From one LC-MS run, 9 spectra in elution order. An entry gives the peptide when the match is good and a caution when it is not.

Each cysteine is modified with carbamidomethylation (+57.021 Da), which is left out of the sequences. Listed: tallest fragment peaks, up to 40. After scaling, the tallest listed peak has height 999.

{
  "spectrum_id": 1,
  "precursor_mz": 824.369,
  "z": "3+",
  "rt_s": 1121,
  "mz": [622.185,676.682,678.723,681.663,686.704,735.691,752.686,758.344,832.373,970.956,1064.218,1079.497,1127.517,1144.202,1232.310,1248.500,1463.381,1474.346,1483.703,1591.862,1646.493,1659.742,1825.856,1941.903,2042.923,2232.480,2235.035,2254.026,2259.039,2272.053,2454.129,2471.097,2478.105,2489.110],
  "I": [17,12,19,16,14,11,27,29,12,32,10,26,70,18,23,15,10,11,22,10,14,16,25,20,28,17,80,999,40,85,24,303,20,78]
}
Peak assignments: 1483.70 = y14 | 1825.86 = y18 | 970.96 = y19 2+ | 2254.03 = y22 | 1127.52 = y22 2+
Ranking:
  GCPDTDGDGIADKDDKCPT[-18.0106]VAGPK - 10%
  GCPDTDGDGIAD[-18.0106]KDDKCPTVAGPK - 5%
  GCPDTDGDGIADKD[-18.0106]DKCPTVAGPK - 5%
  GCPDTDGDGIADKDD[-18.0106]KCPTVAGPK - 5%
  something else - 75%

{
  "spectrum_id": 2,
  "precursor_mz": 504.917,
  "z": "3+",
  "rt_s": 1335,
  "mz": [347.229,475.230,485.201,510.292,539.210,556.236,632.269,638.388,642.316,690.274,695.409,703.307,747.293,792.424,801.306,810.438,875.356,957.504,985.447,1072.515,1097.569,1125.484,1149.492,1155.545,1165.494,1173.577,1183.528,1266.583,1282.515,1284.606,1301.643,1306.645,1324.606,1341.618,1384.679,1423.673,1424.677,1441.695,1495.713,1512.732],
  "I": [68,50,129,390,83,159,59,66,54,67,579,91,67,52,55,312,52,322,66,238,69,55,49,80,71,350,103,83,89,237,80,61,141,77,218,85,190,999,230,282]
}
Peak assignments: 347.23 = y3 | 510.29 = y4 | 638.39 = y5 | 695.41 = y6 | 810.44 = y7 | 957.50 = y8 | 1173.58 = y10 | 1301.64 = y11 | 1384.68 = y12 | 1441.70 = y13 | 556.24 = b6 | 703.31 = b7 | 875.36 = b9 | 792.42 = y7-H2O | 1284.61 = y11-NH3 | 642.32 = y11-H2O 2+ | 1423.67 = y13-H2O | 1424.68 = y13-NH3 | 539.21 = b6-NH3 | 801.31 = b8-NH3 | 985.45 = b10-H2O | 1149.49 = b11-NH3 | 1512.73 = precursor
Ranking:
  AGT[-18.0106]QTDFDGKYSIK - 75%
  AGTQT[-18.0106]DFDGKYSIK - 10%
  something else - 15%

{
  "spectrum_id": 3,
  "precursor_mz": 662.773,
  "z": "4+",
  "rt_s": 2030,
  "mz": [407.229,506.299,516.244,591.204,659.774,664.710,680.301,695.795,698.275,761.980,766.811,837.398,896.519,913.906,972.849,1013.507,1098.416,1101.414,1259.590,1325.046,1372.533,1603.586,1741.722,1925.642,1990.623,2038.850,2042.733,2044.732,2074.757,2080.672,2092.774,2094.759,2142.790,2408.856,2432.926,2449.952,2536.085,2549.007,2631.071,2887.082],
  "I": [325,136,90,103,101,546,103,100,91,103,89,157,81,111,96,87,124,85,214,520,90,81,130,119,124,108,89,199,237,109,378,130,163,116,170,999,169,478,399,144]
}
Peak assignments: 407.23 = y3 | 506.30 = y4 | 837.40 = y7 | 516.24 = y9 2+ | 1259.59 = y11 | 2092.77 = y17 | 698.28 = y17 3+ | 2449.95 = y20 | 2549.01 = y21 | 2142.79 = b18 | 2074.76 = y17-H2O | 2432.93 = y20-NH3
Ranking:
  VVNDKPDFECM[+15.9949]VEGHTDDVPYK + a calcium ion in place of two protons (+37.947 Da) (site open) - 40%
  something else - 60%

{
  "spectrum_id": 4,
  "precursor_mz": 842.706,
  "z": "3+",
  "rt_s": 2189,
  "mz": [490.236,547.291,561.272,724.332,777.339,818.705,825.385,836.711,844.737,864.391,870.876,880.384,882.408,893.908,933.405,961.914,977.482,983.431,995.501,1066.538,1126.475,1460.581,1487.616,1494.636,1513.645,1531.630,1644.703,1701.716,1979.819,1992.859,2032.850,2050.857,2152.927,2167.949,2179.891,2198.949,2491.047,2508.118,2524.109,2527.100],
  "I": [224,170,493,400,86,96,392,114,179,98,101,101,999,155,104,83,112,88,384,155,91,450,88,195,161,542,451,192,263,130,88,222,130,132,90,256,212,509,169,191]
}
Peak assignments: 490.24 = y4 | 561.27 = y5 | 724.33 = y6 | 825.39 = y7 | 882.41 = y8 | 995.50 = y9 | 1066.54 = y10 | 1979.82 = y19 | 2050.86 = y20 | 547.29 = b5 | 1460.58 = b14 | 1531.63 = b15 | 1644.70 = b16 | 1701.72 = b17 | 864.39 = y8-H2O | 977.48 = y9-H2O | 2032.85 = y20-H2O | 2179.89 = y21-H2O | 836.71 = precursor-H2O 3+
Ranking:
  TNIFADDNVSSSNAALGTYASNNR + an aluminium ion in place of three protons (+23.958 Da) (site open) - 40%
  something else - 60%

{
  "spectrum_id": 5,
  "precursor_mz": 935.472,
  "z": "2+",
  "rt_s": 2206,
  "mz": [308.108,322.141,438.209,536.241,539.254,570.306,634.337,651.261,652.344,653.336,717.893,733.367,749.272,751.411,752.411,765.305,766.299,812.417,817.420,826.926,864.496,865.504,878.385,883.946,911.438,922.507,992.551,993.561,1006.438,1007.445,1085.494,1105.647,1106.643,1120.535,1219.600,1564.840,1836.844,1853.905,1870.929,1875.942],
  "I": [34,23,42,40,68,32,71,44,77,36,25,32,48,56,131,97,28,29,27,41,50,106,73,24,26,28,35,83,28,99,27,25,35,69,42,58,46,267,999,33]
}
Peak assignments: 308.11 = y3 | 651.26 = y6 | 765.31 = y7 | 878.39 = y8 | 1006.44 = y10 | 438.21 = b4 | 539.25 = b5 | 652.34 = b6 | 751.41 = b7 | 864.50 = b8 | 992.55 = b10 | 1105.65 = b11 | 717.89 = b14 2+ | 634.34 = b6-H2O
Ranking:
  SNHVTIVLGAINNTQSN[+0.9840]S - 85%
  SNHVTIVLGAINNTQ[+0.9840]SNS - 10%
Elemental formula: C77H128N24O30
Calculated monoisotopic mass: 1868.9228 Da
Explained intensity: 23%
Order not shown by the fragments: S1-V4, G9-A10, N13-T14, S16-S18

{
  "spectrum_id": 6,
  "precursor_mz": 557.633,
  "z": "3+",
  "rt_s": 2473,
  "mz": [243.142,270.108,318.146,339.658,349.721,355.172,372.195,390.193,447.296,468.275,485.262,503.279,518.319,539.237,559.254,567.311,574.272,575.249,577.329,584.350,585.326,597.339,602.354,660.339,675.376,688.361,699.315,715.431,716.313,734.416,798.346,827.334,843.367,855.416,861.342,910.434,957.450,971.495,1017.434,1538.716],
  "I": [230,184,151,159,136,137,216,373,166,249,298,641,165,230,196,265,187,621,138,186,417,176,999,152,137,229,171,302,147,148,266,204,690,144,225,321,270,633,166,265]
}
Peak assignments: 390.19 = y3 | 503.28 = y4 | 602.35 = y5 | 715.43 = y6 | 843.37 = b9 | 372.20 = y3-H2O | 485.26 = y4-H2O | 243.14 = y4-H2O 2+ | 584.35 = y5-H2O | 585.33 = y5-NH3 | 574.27 = b6-H2O | 575.25 = b6-NH3 | 577.33 = internal PD[-18.0106]GLIV
Ranking:
  ANFTGTPD[-18.0106]GLIVIENK - 15%
  ANFT[-18.0106]GTPDGLIVIENK - 10%
  ANFTGT[-18.0106]PDGLIVIENK - 10%
  something else - 65%

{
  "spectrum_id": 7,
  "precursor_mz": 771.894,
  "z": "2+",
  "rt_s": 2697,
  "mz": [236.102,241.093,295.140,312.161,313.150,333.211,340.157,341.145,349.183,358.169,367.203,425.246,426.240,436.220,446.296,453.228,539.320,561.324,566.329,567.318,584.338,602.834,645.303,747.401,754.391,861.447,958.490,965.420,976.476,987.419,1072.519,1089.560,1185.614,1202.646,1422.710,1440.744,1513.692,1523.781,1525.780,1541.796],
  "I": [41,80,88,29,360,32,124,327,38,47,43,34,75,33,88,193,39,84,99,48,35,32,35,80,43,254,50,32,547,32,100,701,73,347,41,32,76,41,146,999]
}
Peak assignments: 333.21 = y3 | 446.30 = y4 | 561.32 = y5 | 747.40 = y6 | 861.45 = y7 | 976.48 = y8 | 1089.56 = y9 | 1202.65 = y10 | 341.15 = b4 | 567.32 = b6 | 1072.52 = y9-NH3 | 1185.61 = y10-NH3 | 436.22 = b5-H2O | 965.42 = b9-NH3 | 313.15 = a4 | 539.32 = a6
Ranking:
  SN[-17.0265]GVILDNWDLSVK - 65%
  something else - 35%

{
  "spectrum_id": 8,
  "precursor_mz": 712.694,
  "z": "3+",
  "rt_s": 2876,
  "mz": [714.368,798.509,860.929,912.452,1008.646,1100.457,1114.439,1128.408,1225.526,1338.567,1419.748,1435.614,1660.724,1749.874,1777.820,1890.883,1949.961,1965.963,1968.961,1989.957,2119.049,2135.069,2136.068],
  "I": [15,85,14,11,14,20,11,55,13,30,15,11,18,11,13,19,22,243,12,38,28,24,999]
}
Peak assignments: 798.51 = y8 | 1008.65 = y10 | 860.93 = y17 2+ | 1965.96 = y20 | 1338.57 = b14 | 1435.61 = b15 | 1777.82 = b19 | 1890.88 = b20 | 1989.96 = b21 | 1660.72 = b18-H2O | 2136.07 = precursor
Ranking:
  AVSGTVSDNAGMPLPGVSVLVK + a calcium ion in place of two protons (+37.947 Da) (site open) - 40%
  something else - 60%

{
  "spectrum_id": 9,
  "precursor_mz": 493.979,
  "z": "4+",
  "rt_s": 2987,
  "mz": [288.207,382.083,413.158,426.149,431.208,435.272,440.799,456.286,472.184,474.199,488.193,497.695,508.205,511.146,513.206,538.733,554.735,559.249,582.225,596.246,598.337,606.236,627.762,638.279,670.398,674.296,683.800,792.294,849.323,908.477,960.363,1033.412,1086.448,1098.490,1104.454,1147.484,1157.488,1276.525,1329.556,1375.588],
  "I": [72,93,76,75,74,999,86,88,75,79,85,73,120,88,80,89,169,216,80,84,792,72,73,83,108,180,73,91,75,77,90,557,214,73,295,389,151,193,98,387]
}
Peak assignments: none made
Ranking: none found

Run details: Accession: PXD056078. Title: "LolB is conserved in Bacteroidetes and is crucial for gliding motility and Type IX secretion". The sample analysed here came from Flavobacterium johnsoniae. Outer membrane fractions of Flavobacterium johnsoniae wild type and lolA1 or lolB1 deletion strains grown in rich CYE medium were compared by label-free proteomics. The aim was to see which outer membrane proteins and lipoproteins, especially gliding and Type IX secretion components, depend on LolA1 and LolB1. Digestion: trypsin. Instrument = timsTOF Pro.